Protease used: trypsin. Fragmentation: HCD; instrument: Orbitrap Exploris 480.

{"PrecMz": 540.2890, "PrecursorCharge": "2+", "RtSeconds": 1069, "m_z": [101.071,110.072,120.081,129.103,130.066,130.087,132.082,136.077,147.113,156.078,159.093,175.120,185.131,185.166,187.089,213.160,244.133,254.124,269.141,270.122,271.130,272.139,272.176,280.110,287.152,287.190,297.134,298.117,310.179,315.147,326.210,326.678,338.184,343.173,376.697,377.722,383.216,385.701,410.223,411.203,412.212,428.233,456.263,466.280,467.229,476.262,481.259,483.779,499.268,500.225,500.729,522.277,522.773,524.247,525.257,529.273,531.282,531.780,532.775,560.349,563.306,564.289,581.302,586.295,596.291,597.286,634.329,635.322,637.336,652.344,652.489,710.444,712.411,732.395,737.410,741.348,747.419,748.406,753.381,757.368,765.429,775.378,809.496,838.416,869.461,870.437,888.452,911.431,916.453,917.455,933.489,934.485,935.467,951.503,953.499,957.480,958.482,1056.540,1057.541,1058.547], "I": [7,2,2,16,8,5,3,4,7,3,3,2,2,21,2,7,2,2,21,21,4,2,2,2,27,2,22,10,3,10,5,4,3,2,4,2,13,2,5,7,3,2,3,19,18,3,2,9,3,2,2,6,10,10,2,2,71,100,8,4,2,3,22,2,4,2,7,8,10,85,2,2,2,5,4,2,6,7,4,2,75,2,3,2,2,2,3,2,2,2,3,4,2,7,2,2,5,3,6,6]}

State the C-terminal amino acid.
Lysine, K.

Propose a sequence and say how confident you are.
QWIADRYK
Certainty: confident, 99%
Also possible: nothing close

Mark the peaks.
a1: 101.07
y1-H2O: 129.10
y1-NH3: 130.09
Y immonium: 136.08
y1: 147.11
W immonium: 159.09
int IA: 185.13
a2: 287.15
b2-H2O: 297.13
b2-NH3: 298.12
y2: 310.18
b2: 315.15
y5 2+: 326.68
int ADR: 343.17
b6-H2O 2+: 376.70
y6 2+: 383.22
b6 2+: 385.70
b3-H2O: 410.22
b3-NH3: 411.20
b3: 428.23
y3: 466.28
b7 2+: 467.23
y7 2+: 476.26
b4-H2O: 481.26
b4: 499.27
prec-H2O 2+: 531.28
prec-NH3 2+: 531.78
y4-NH3: 564.29
y4: 581.30
b5-H2O: 596.29
y5-H2O: 634.33
y5-NH3: 635.32
y5: 652.34
y6-H2O: 747.42
y6-NH3: 748.41
b6-NH3: 753.38
y6: 765.43
y7-H2O: 933.49
y7-NH3: 934.49
y7: 951.50